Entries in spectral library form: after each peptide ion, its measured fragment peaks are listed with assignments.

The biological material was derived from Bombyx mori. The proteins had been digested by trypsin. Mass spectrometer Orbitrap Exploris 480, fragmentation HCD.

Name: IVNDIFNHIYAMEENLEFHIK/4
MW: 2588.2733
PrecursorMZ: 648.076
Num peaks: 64
183.150 5
184.072 5
185.165 100 a2
200.139 5
201.124 8
202.083 9 internal-ND-CO
213.160 31 b2
214.119 4 internal-VN
223.156 8 internal-HI-CO
230.077 23 internal-ND
241.083 5 internal-EE-H2O
251.150 9 internal-HI
259.092 8 internal-EE
260.197 9 y2
261.091 8 internal-ME
285.134 8 internal-FH
291.134 9
319.130 10
329.145 8 internal-VND
343.161 12 internal-NDI
355.126 5
365.193 4 internal-NHI
397.259 16 y3
399.176 9 internal-FNH
414.174 10
442.232 5 b4
448.172 8
512.259 8 internal-IFNH
527.261 7 internal-LEFH
544.325 24 y4
584.343 5
610.361 6
621.343 5
673.369 34 y5
675.323 6
723.451 6
735.379 10
741.333 14
746.356 7
786.453 18 y6
848.459 8
854.412 11
883.459 8
900.498 19 y7
953.487 6 b8
961.485 13
974.478 6
977.508 15
1012.514 7 y8-NH3
1017.477 9
1029.539 18 y8
1071.504 4
1074.560 5
1088.521 20 b18-NH3++
1106.549 5
1141.551 6 y9-NH3
1158.582 12 y9
1219.561 6
1289.628 6 y10
1300.684 6 b11
1348.609 4
1360.658 6 y11
1506.717 5
1523.720 10 y12
Assignment confidence: 0.99

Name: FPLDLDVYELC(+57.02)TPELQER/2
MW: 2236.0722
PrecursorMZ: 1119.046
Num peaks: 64
159.746 4
169.134 4
175.119 19 y1
183.150 12 internal-PL-CO
201.124 5 internal-LD-CO
211.145 8 internal-PL
212.103 5
217.134 27 a2
228.276 4
229.119 5 internal-LD
233.166 4
244.167 5
245.129 32 b2
301.188 4
304.163 7 y2
325.188 4
326.172 52 internal-PLD
344.147 5 internal-DLD
358.214 9 b3
411.264 7
432.220 8 y3
439.257 19 internal-PLDL
443.214 5 internal-DLDV
473.242 36 b4
508.281 6
519.274 5
536.274 9
545.305 16 y4
554.284 37 internal-PLDLD
558.331 17 a5
586.327 9 b5
625.354 5
653.351 13 internal-PLDLDV
666.353 6
683.342 7 b6-H2O
701.352 36 b6
754.381 6 y6-NH3
755.394 6
771.402 47 y6
772.418 26
800.426 10 b7
816.415 4
872.451 25 y7
894.450 4
945.462 7
1032.481 53 y8
1092.526 8 b9
1110.540 4 p-NH3++
1138.573 4
1145.564 47 y9
1165.557 4
1251.629 4
1256.607 4 y10-H2O
1274.608 54 y10
1420.656 4 y11-NH3
1437.673 100 y11
1439.650 8
1536.740 32 y12
1651.774 49 y13
1653.724 6
1764.855 20 y14
1765.833 15
1879.880 24 y15
1992.958 15 y16
Assignment confidence: 0.99